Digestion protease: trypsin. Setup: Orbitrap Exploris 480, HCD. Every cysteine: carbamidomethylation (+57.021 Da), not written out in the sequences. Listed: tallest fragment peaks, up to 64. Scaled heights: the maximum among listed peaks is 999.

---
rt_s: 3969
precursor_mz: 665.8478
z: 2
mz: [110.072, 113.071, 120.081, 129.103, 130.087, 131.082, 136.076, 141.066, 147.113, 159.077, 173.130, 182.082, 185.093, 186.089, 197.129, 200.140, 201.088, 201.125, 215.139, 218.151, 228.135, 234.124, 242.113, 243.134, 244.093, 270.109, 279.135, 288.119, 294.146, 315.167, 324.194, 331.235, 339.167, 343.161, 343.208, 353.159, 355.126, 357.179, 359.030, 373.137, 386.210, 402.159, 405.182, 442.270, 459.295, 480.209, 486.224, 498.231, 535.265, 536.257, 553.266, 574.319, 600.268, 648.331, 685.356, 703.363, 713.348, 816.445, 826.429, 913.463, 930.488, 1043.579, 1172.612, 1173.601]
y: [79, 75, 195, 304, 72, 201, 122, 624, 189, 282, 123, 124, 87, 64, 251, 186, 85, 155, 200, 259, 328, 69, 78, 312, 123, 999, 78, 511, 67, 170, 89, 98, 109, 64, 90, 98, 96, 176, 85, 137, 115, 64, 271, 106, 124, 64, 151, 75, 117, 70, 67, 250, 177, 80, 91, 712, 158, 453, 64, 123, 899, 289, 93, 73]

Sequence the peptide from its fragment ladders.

For precursor m/z 665.8478 and charge 2+: neutral mass 1329.681 Da.

y ladder (C-terminus first), start = water + proton (19.018):
y1 147.113: +128.095 = K
y2 218.151: +71.038 = A
y3 331.235: +113.084 = L/I
y4 459.295: +128.060 = Q
y5 574.319: +115.024 = D
y6 703.363: +129.044 = E
y7 816.445: +113.082 = L/I
y8 930.488: +114.043 = N
y9 1043.579: +113.091 = L/I
y10 1172.612: +129.033 = E
How far from the last y ion to MH+? 158.08 = possibly A + S, or G + T (order not shown)

Series: b; read from: N-terminus; start: a proton (1.007):
b2 159.077: +158.070 = possibly A + S, or G + T (order not shown)
b3 288.119: +129.042 = E

Together the steps give {158.070}ELNLEDQLAK, with each open stretch written as its mass. L = Leu or Ile.

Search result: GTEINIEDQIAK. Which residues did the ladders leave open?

158.070: GT, 158.069 by calculation
Its calculated mass is 1329.678 Da, and the precursor gives 1329.681.

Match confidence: 99%
Peak annotations: y1-18 (129.10), y1-17 (130.09), a2 (131.08), b2-18 (141.07), y1 (147.11), b2 (159.08), y2-18 (200.14), y2-17 (201.13), EI-28 internal (215.14), y2 (218.15), IN internal (228.14), EI internal (243.13), DQ internal (244.09), b3-18 (270.11), b3 (288.12), y3 (331.24), EIN-18 internal (339.17), EDQ-18 internal (355.13), EIN internal (357.18), EDQ internal (373.14), y4-17 (442.27), y4 (459.30), y5 (574.32), y6-18 (685.36), y6 (703.36), y7 (816.45), y8-17 (913.46), y8 (930.49), y9 (1043.58), y10 (1172.61)